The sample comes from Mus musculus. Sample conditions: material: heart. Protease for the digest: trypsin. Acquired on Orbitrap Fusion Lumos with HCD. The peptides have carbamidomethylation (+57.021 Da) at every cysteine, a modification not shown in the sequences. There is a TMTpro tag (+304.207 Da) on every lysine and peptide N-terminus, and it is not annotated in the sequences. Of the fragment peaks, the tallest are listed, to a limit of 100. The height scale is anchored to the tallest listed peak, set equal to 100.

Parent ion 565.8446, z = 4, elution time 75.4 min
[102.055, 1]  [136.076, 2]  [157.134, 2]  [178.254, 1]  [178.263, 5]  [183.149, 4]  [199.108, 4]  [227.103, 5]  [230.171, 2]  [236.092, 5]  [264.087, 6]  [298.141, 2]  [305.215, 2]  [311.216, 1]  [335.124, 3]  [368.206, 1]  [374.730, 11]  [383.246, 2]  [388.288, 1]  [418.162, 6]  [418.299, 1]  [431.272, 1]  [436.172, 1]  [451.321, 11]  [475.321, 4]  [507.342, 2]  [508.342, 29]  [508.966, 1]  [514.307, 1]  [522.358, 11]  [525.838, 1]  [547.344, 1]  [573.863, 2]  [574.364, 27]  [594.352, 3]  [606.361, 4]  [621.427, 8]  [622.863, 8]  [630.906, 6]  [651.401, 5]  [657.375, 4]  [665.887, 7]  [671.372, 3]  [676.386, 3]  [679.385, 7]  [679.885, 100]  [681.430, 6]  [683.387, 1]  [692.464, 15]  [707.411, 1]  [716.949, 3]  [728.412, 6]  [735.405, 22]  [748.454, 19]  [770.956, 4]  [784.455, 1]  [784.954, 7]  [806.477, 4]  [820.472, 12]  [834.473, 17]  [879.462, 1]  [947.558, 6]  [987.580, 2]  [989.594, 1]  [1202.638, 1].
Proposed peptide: IEEIRLEGNPIALGK [very high, 99%]
Modifications: only the fixed ones | Calculated mass: 2259.3448 Da | Error: +2.0 ppm | Bonds covered: 11 of 14 | Protein match: Mimecan (Ogn, Q62000) | Position in protein: 267-281 | Neutral mass: 2259.349 Da | Residues the ladder does not order: I4-E7
Marked peaks: 102.055 is imm(E), 305.215 is tag ion, 311.216 is y3(2+), 418.299 is b1, 451.321 is y1, 508.342 is y2, 547.344 is b2, 594.352 is b7(2+), 621.427 is y3, 622.863 is b8(2+), 671.372 is b9-NH3(2+), 676.386 is b3, 679.885 is b9(2+), 692.464 is y4, 728.412 is b10(2+), 784.954 is b11(2+), 820.472 is b12(2+)
Probably mixed in: GLMEVLPEAK, charge 3, m/z 565.67; its peaks: 475.321 is b2, 522.358 is y2, 606.361 is b3, 651.401 is y3, 735.405 is b4, 748.454 is y4, 834.473 is b5, 947.558 is b6